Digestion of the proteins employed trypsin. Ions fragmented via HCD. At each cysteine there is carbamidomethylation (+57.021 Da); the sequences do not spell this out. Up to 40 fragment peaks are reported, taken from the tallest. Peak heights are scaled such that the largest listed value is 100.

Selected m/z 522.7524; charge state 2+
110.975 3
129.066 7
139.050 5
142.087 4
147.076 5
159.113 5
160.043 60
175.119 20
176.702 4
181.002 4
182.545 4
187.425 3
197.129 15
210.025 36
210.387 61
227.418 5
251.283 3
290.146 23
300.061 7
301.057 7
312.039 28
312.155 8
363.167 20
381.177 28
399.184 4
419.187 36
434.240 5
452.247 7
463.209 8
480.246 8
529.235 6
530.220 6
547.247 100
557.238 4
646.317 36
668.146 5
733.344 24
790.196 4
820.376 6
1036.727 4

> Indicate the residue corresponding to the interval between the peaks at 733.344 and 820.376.
Between the peaks lies a gap of 87.032, matching serine (S), for which the residue mass is 87.032.

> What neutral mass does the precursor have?
1043.490 Da, i.e. (m/z − 1.00728) × 2.

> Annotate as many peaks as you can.
175.119: y1; 197.129: a2; 290.146: y2; 312.155: b3; 381.177: b4-H2O; 399.184: b4; 419.187: y3; 480.246: b5-H2O; 529.235: y4-H2O; 530.220: y4-NH3; 547.247: y4; 646.317: y5; 733.344: y6; 820.376: y7

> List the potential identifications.
[Gln->pyro-Glu]-QLSSVQEDR
Confidence: 99%

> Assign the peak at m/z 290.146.
You are looking at y2 at m/z 290.146, which corresponds to the last 2 residues (DR), charge 1+.

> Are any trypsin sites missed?
The peptide contains none.

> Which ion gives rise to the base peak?
m/z 547.247 is assigned as y4, that is, the last 4 residues (QEDR), charge 1+.